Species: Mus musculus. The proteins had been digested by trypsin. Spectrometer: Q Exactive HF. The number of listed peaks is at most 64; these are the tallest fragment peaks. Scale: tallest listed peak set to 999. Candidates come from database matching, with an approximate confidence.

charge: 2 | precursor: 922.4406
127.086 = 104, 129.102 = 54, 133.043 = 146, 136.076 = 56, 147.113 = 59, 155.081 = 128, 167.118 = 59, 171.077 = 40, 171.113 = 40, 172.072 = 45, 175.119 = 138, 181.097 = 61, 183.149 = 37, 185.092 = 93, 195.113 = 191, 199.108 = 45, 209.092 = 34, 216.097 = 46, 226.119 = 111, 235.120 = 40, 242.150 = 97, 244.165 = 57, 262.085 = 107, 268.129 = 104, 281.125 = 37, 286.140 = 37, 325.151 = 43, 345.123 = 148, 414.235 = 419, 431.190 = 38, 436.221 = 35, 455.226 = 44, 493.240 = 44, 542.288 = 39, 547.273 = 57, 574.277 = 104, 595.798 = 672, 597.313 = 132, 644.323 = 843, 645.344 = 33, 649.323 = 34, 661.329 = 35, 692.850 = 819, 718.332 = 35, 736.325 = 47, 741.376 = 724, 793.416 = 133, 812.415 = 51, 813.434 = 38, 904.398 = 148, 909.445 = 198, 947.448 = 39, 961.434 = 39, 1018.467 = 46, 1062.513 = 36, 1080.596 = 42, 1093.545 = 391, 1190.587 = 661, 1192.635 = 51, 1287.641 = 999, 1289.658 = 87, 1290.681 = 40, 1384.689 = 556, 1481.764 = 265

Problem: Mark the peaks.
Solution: 147.113 y1 +K; 909.445 y7; 547.273 y9 2+ +PS; 1190.587 y10 +P; 595.798 y10 2+; 1287.641 y11 +P; 644.323 y11 2+; 1384.689 y12 +P; 692.850 y12 2+; 741.376 y13 2+ +P; 262.085 b2 +C[+57.0215]T; 129.102 y1-H2O; 345.123 b3-H2O; 133.043 a1; 167.118 int(PP-CO); 171.113 int(TP-CO); 181.097 int(TP-H2O); 185.092 int(PS); 195.113 int(PP); 199.108 int(TP); 268.129 int(SPT-H2O); 286.140 int(SPT); 136.076 immonium Y

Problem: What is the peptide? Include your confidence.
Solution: C[+57.0215]TTPPPPPSPTYQC[+57.0215]LK [0.99]

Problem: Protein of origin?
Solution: Plasminogen (Plg, P20918), residues 262 to 277.

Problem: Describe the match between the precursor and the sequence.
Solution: Error in ppm: +1.2 (calculated m/z 922.4395).